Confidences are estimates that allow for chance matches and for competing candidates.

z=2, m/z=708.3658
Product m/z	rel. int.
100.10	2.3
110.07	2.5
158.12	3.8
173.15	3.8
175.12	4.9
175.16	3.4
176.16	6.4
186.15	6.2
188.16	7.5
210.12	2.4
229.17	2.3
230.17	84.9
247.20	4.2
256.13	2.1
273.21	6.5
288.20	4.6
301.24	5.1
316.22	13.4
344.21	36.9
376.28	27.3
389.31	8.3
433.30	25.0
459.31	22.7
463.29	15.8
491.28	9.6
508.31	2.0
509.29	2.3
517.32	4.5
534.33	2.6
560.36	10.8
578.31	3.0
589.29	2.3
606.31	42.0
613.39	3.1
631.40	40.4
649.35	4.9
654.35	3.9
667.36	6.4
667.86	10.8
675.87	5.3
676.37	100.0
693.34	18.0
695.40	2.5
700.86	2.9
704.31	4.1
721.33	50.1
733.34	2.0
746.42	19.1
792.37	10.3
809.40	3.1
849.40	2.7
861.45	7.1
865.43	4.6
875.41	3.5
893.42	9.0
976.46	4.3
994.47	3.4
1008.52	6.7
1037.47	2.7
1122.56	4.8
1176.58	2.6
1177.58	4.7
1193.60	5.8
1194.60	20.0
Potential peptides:
1. [TMT6plex]-NFDDATM[Oxidation]K[TMT6plex] - 0.99
Error: +0.2 ppm
Cleavages seen: 7 of 7
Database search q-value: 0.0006
Protein match: Calponin-2 (Cnn2, Q08093)
Position in protein: 153-160
Taxon: Mus musculus
Observed mass: 1414.717 Da
Annotation: y1 at 376.28, y4 at 695.40, b1 at 344.21, b2 at 491.28, b3 at 606.31, b4 at 721.33, b5 at 792.37, b6 at 893.42, y2-64 at 459.31, y3-64 at 560.36, y4-64 at 631.40, y5-64 at 746.42, y6-64 at 861.45, y7-64 at 1008.52, b3-17 at 589.29, b4-17 at 704.31, b6-18 at 875.41, b7-64 at 976.46, a1 at 316.22, a2 at 463.29, a3 at 578.31, a4 at 693.34, a6 at 865.43, prec-64^2 at 676.37, intact tag at 230.17

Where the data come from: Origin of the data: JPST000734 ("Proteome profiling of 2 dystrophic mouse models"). The sample under study is from Mus musculus. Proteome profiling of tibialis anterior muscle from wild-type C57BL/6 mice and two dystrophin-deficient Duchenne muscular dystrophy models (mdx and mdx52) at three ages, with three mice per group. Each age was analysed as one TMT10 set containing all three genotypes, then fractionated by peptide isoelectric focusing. Experimental condition: strain: C57BL/6 background; material: tibialis anterior muscle; health: mixed: healthy and Duchenne muscular dystrophy models; multiplexed genotypes: wild type, mdx, mdx52 (3 mice each); fraction: IEF fraction 24. Protease used: trypsin. Spectra were acquired by HCD fragmentation; the instrument was Q Exactive.